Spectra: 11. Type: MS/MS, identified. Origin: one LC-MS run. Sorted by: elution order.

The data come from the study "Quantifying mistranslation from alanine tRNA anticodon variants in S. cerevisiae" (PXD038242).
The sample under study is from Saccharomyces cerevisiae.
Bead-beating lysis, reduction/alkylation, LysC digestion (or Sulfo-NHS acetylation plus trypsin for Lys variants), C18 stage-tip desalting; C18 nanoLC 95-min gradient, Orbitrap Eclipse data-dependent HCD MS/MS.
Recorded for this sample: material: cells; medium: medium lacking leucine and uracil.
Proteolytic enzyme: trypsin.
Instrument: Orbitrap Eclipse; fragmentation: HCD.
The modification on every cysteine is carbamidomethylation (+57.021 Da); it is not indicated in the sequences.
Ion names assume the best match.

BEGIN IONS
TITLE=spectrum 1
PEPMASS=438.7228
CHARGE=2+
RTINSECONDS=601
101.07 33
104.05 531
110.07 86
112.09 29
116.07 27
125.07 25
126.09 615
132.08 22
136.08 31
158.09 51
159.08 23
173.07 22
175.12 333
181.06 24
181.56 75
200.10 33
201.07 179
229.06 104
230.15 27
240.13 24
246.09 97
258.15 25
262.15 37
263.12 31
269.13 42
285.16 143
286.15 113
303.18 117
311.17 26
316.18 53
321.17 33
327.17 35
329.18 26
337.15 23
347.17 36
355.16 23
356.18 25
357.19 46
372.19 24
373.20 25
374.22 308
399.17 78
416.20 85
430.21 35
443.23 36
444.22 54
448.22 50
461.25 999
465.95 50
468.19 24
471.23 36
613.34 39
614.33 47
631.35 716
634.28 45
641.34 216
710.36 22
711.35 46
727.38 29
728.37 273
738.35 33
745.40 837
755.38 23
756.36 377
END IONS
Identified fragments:
  175.12 y1
  303.18 y2
  374.22 y3
  461.25 y4
  631.35 y5
  316.18 y5^2
  745.40 y6
  373.20 y6^2
  246.09 b2
  416.20 b3
  158.09 y1-NH3
  286.15 y2-NH3
  357.19 y3-NH3
  443.23 y4-H2O
  444.22 y4-NH3
  613.34 y5-H2O
  614.33 y5-NH3
  727.38 y6-H2O
  728.37 y6-NH3
  229.06 b2-NH3
  399.17 b3-NH3
  430.21 precursor-NH3^2
  159.08 int(SA)
  200.10 int(AQ)
  230.15 int(K[+42.0106]S-CO)
  240.13 int(K[+42.0106]S-H2O)
  258.15 int(K[+42.0106]S)
  285.16 int(NK[+42.0106])
  311.17 int(K[+42.0106]SA-H2O)
  329.18 int(K[+42.0106]SA)
  372.19 int(NK[+42.0106]S)
  101.07 imm Q
  104.05 imm M
  112.09 imm R-NH3
  126.09 imm K(ac)-NH3
Rank 1: MNK[+42.0106]SAQR
Estimated probability: 0.99
Next best: none
Theoretical neutral mass: 875.4283 Da | Share of listed intensity explained: 78% | From protein: Branched-chain-amino-acid aminotransferase, cytosolic (BAT2, P47176) | Measured neutral mass: 875.431 Da

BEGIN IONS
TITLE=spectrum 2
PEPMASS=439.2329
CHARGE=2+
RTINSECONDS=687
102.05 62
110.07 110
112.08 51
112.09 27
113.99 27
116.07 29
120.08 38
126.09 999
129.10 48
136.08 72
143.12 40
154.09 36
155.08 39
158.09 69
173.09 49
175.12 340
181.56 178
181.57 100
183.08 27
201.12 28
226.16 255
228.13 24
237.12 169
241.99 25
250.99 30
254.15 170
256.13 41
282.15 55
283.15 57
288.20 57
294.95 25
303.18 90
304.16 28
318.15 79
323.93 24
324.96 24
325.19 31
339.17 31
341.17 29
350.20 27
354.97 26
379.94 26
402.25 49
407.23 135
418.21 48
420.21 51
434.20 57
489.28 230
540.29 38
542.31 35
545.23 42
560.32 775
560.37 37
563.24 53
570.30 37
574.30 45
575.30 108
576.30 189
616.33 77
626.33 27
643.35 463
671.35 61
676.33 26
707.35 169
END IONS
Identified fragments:
  175.12 y1
  288.20 y2
  402.25 y3
  489.28 y4
  560.32 y5
  707.35 y6
  318.15 b2
  158.09 y1-NH3
  542.31 y5-H2O
  643.35 y6-CH4SO
  254.15 b2-CH4SO
  325.19 b3-CH4SO
  143.12 a1
  407.23 precursor-CH4SO^2
  112.09 imm R-NH3
  126.09 imm K(ac)-NH3
Rank 1: K[+42.0106]M[+15.9949]ASNLR
Estimated probability: 0.99
Next best: none
Theoretical neutral mass: 876.4487 Da | Share of listed intensity explained: 57% | From protein: U3 small nucleolar RNA-associated protein 20 (UTP20, P35194) | Measured neutral mass: 876.451 Da

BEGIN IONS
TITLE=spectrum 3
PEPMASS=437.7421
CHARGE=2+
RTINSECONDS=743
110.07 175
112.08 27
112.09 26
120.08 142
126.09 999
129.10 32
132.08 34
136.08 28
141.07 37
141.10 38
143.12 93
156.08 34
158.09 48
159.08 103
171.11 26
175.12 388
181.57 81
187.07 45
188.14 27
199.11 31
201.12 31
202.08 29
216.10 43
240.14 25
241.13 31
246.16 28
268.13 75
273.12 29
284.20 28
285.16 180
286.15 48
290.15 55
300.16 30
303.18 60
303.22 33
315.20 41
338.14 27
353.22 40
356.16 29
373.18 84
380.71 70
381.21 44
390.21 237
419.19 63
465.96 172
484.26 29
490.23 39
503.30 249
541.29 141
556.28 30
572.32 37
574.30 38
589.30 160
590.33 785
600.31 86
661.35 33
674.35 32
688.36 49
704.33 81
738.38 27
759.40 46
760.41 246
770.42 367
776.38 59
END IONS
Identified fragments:
  175.12 y1
  303.18 y2
  390.21 y3
  503.30 y4
  590.33 y5
  285.16 b2
  158.09 y1-NH3
  286.15 y2-NH3
  373.18 y3-NH3
  572.32 y5-H2O
  268.13 b2-NH3
  112.09 imm R-NH3
  126.09 imm K(ac)-NH3
  143.12 imm K(ac)
Rank 1: NK[+42.0106]SLSQR
Estimated probability: 0.98
Next best: none
Theoretical neutral mass: 873.4668 Da | Share of listed intensity explained: 51% | From protein: Protein PAL1 (PAL1, Q05518) | Measured neutral mass: 873.470 Da

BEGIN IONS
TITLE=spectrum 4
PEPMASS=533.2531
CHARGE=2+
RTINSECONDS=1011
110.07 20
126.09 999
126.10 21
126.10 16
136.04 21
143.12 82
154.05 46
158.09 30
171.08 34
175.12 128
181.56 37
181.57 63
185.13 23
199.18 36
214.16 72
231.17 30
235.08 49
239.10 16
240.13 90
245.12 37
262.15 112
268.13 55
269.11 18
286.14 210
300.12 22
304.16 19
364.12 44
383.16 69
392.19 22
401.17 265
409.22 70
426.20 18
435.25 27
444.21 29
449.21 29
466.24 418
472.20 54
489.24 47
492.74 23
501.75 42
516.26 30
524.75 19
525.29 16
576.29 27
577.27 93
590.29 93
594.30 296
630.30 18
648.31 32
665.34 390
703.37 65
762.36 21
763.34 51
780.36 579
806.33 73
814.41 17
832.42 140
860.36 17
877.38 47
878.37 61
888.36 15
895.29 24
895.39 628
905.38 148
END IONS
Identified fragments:
  175.12 y1
  262.15 y2
  409.22 y3
  466.24 y4
  594.30 y5
  665.34 y6
  780.36 y7
  895.39 y8
  286.14 b2
  401.17 b3
  472.20 b4
  158.09 y1-NH3
  245.12 y2-NH3
  392.19 y3-NH3
  449.21 y4-NH3
  576.29 y5-H2O
  577.27 y5-NH3
  648.31 y6-NH3
  762.36 y7-H2O
  763.34 y7-NH3
  877.38 y8-H2O
  878.37 y8-NH3
  268.13 b2-H2O
  269.11 b2-NH3
  383.16 b3-H2O
  143.12 a1
  444.21 a4
  126.09 imm K(ac)-NH3
Rank 1: K[+42.0106]DDAQGFSR
Estimated probability: 0.90
Next best: [+42.0106]-KDDAQGFSR (0.05)
Positional isomers that this scan does not fully resolve.
Theoretical neutral mass: 1064.4887 Da | Share of listed intensity explained: 76% | From protein: DNA replication licensing factor MCM6 (MCM6, P53091) | Measured neutral mass: 1064.492 Da
Probable co-eluting peptide: SM[+15.9949]ELTANER (2+, m/z 533.75): b2 235.08, y2 304.16, b3 364.12, y5 590.29, y6 703.37, y7 832.42

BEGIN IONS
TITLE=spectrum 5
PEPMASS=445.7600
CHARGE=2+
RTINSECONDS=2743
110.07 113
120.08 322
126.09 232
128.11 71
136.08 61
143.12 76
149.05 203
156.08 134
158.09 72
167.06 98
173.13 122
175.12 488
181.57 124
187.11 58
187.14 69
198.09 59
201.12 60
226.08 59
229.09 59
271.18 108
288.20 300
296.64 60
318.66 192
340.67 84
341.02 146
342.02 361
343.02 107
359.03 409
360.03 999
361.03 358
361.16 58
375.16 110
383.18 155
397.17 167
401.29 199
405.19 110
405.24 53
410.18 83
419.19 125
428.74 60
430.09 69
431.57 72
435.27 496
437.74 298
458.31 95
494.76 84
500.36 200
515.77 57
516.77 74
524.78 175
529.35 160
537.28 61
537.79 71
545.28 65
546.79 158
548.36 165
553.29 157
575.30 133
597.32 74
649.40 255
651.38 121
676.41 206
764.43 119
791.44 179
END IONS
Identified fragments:
  175.12 y1
  288.20 y2
  458.31 y3
  529.35 y4
  676.41 y5
  791.44 y6
  158.09 y1-NH3
  271.18 y2-NH3
  187.11 a2
  120.08 imm F
  126.09 imm K(ac)-NH3
  143.12 imm K(ac)
Rank 1: VDFAK[+42.0106]LR
Estimated probability: 0.99
Next best: none
Theoretical neutral mass: 889.5022 Da | Share of listed intensity explained: 22% | From protein: Protein FMP32, mitochondrial (FMP32, P43557) | Measured neutral mass: 889.505 Da
Probable co-eluting peptide: QDTLFLR (2+, m/z 446.75): y3 435.27, y4 548.36, y5 649.40, y6 764.43

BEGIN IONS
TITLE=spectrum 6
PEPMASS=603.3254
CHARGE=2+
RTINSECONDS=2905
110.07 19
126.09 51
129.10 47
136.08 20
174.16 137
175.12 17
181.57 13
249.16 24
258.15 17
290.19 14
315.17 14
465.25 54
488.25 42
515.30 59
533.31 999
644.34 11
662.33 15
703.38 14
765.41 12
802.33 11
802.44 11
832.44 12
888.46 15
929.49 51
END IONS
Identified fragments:
  175.12 y1
  644.34 y6
  888.46 y8
  290.19 a2
  126.09 imm K(ac)-NH3
Rank 1: K[+42.0106]FMLATEPAR
Estimated probability: 0.90
Next best: none
Theoretical neutral mass: 1204.6274 Da | Share of listed intensity explained: 6% | From protein: Chromatin structure-remodeling complex subunit RSC7 (NPL6, P32832) | Measured neutral mass: 1204.636 Da

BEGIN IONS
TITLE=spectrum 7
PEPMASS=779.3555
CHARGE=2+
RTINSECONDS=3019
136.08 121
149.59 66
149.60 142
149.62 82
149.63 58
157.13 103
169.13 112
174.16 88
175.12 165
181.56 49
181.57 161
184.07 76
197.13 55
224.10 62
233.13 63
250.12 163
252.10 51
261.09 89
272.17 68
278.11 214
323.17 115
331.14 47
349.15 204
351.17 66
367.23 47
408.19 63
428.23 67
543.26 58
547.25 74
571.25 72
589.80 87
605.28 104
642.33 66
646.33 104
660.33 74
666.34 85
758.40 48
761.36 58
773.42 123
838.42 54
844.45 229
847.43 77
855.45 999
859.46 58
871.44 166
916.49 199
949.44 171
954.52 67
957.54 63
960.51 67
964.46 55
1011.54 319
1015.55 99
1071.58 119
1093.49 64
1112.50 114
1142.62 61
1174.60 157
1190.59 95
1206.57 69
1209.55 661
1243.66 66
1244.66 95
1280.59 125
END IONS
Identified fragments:
  175.12 y1
  646.33 y5
  761.36 y6
  949.44 y8
  1112.50 y9
  1209.55 y10
  605.28 y10^2
  1280.59 y11
  278.11 b2
  349.15 b3
  261.09 b2-NH3
  331.14 b3-H2O
  250.12 a2
  136.08 imm Y
Rank 1: NYAPYSTDWEGVR
Estimated probability: 0.99
Next best: none
Theoretical neutral mass: 1556.6896 Da | Share of listed intensity explained: 30% | From protein: Protein BNI1 (BNI1, P41832) | Measured neutral mass: 1556.696 Da

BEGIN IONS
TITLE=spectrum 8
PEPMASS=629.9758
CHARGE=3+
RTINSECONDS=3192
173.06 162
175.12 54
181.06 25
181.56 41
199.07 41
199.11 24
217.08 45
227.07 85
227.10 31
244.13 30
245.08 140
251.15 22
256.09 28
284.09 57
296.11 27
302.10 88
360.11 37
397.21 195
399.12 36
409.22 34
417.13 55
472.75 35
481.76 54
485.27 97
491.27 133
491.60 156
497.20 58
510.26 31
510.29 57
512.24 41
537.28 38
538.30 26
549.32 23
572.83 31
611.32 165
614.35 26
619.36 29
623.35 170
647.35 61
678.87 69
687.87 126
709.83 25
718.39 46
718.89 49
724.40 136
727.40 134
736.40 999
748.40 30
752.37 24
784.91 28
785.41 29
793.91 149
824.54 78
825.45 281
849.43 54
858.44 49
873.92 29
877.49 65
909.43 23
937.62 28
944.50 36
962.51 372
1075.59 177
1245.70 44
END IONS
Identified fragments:
  175.12 y1
  409.22 y3
  510.26 y4
  611.32 y5
  724.40 y6
  825.45 y7
  962.51 y8
  481.76 y8^2
  1075.59 y9
  538.30 y9^2
  1245.70 y10
  623.35 y10^2
  687.87 y11^2
  736.40 y12^2
  793.91 y13^2
  858.44 y14^2
  173.06 b2
  302.10 b3
  417.13 b4
  944.50 y8-H2O
  472.75 y8-H2O^2
  614.35 y10-H2O^2
  678.87 y11-H2O^2
  727.40 y12-H2O^2
  784.91 y13-H2O^2
  785.41 y13-NH3^2
  849.43 y14-H2O^2
  284.09 b3-H2O
  399.12 b4-H2O
  199.11 int(PE-CO)
  217.08 int(DE-CO)
  227.07 int(DE-H2O)
  227.10 int(PE)
  245.08 int(DE)
  251.15 int(LH)
  360.11 int(DED)
  397.21 int(PEK[+42.0106])
  510.29 int(PEK[+42.0106]L)
  512.24 int(DPEK[+42.0106])
  647.35 int(PEK[+42.0106]LH)
  748.40 int(PEK[+42.0106]LHT)
Rank 1: GDEDPEK[+42.0106]LHTLTTSFR
Estimated probability: 0.99
Next best: none
Theoretical neutral mass: 1886.9010 Da | Share of listed intensity explained: 80% | From protein: Dolichyl-phosphate-mannose--protein mannosyltransferase 2 (PMT2, P31382) | Measured neutral mass: 1886.906 Da

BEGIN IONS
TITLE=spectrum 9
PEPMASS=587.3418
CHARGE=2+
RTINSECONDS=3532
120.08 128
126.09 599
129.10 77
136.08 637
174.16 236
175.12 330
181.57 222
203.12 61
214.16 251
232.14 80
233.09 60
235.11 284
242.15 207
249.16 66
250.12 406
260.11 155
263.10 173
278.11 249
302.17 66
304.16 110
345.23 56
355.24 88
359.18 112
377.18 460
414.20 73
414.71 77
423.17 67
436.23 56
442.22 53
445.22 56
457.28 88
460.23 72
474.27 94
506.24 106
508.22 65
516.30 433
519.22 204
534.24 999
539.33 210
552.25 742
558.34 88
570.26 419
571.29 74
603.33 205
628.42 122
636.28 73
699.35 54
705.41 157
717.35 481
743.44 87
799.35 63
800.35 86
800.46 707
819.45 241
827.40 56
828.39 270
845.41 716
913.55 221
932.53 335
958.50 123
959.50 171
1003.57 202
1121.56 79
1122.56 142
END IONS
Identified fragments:
  175.12 y1
  232.14 y2
  345.23 y3
  558.34 y5
  705.41 y6
  819.45 y7
  932.53 y8
  1003.57 y9
  242.15 b2
  355.24 b3
  214.16 a2
  120.08 imm F
  126.09 imm K(ac)-NH3
Rank 1: K[+42.0106]ALNFNVIGR
Estimated probability: 0.99
Next best: none
Theoretical neutral mass: 1172.6666 Da | Share of listed intensity explained: 20% | From protein: mRNA-decapping enzyme subunit 1 (DCP1, Q12517) | Measured neutral mass: 1172.669 Da

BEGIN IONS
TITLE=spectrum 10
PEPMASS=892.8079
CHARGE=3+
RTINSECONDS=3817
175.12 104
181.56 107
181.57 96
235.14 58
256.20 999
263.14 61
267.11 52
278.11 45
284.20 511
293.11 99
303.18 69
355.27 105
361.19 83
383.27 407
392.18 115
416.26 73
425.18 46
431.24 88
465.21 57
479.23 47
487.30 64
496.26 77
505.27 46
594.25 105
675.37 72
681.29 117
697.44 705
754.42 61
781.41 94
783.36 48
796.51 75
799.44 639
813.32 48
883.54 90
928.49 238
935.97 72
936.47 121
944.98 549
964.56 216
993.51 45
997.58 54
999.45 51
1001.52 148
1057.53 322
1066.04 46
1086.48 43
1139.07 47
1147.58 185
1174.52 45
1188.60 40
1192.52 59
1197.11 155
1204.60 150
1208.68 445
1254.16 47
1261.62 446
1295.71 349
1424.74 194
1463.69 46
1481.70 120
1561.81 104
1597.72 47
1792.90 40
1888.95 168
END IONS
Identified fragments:
  175.12 y1
  303.18 y2
  416.26 y3
  487.30 y4
  697.44 y6
  796.51 y7
  883.54 y8
  997.58 y9
  1208.68 y11
  1295.71 y12
  1424.74 y13
  1561.81 y14
  781.41 y14^2
  1888.95 y17
  944.98 y17^2
  1001.52 y18^2
  1066.04 y19^2
  1147.58 y20^2
  1197.11 y21^2
  284.20 b2
  383.27 b3
  675.37 b5
  935.97 y17-H2O^2
  936.47 y17-NH3^2
  1057.53 y19-NH3^2
  1139.07 y20-NH3^2
  1188.60 y21-NH3^2
  256.20 a2
  355.27 a3
  235.14 int(VY-CO)
  263.14 int(VY)
  267.11 int(EH)
  293.11 int(YE)
  392.18 int(VYE)
  465.21 int(PTEH)
  505.27 int(LVYE)
  594.25 int(PTEHE)
  681.29 int(PTEHES)
Rank 1: K[+42.0106]LVYEIPTEHESPNNSVPLALQR
Estimated probability: 0.99
Next best: none
Theoretical neutral mass: 2675.3919 Da | Share of listed intensity explained: 70% | From protein: Ubiquitin carboxyl-terminal hydrolase 15 (UBP15, P50101) | Measured neutral mass: 2675.402 Da

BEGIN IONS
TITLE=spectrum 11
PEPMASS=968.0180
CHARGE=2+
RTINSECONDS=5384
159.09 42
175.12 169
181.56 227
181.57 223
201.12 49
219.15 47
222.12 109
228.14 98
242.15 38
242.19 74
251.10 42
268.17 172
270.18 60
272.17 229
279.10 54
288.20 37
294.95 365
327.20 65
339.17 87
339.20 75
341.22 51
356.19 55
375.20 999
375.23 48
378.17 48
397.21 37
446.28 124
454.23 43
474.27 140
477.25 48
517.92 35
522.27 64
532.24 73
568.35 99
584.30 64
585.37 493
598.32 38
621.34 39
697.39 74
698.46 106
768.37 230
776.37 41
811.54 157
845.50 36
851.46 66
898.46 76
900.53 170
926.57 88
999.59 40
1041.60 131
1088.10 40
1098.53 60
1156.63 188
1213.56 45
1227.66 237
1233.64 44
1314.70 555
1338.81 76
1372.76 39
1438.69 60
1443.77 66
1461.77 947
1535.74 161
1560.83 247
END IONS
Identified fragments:
  175.12 y1
  288.20 y2
  375.23 y3
  585.37 y5
  698.46 y6
  811.54 y7
  926.57 y8
  1041.60 y9
  1156.63 y10
  1227.66 y11
  1314.70 y12
  1461.77 y13
  1560.83 y14
  375.20 b3
  474.27 b4
  621.34 b5
  568.35 y5-NH3
  446.28 a4
  201.12 int(LS)
  228.14 int(GK[+42.0106])
  242.19 int(K[+42.0106]V-CO)
  270.18 int(K[+42.0106]V)
  327.20 int(GK[+42.0106]V)
Rank 1: FGK[+42.0106]VFSADDDLLPLSIR
Estimated probability: 0.98
Next best: none
Theoretical neutral mass: 1934.0149 Da | Share of listed intensity explained: 59% | From protein: Serine/threonine-protein kinase PSK2 (PSK2, Q08217) | Measured neutral mass: 1934.021 Da